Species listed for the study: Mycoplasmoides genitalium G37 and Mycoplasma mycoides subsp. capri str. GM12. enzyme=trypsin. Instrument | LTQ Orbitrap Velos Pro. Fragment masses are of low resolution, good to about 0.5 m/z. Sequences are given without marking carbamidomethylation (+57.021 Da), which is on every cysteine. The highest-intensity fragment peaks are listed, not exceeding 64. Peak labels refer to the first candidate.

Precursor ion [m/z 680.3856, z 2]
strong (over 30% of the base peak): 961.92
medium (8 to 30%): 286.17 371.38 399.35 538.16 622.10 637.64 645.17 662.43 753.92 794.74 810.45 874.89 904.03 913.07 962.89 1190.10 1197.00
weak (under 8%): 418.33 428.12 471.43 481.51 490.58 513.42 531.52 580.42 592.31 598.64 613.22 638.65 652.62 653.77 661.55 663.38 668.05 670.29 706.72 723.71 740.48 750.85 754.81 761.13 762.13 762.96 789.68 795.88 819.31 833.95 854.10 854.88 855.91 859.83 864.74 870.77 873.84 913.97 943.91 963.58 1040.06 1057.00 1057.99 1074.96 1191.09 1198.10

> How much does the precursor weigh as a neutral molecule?
M = (m/z − 1.00728) × 2 = 1358.757 Da.

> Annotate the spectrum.
ion	m/z
y4	490.58
y5 +F	637.64
y7 +NI	864.74
y8 +P	961.92
y9 +L	1074.96
y9++	538.16
y10 +D	1190.10
b3 +GID	286.17
b4 +L	399.35
b7 +PNI	723.71
b8 +F	870.77
b7-NH3	706.72
a4 or y3-H2O	371.38
y5 M+1	638.65
y8 M+1	962.89
y10 M+1	1191.09

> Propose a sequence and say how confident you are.
GIDLPNIFTLTR
Conf.: 0.99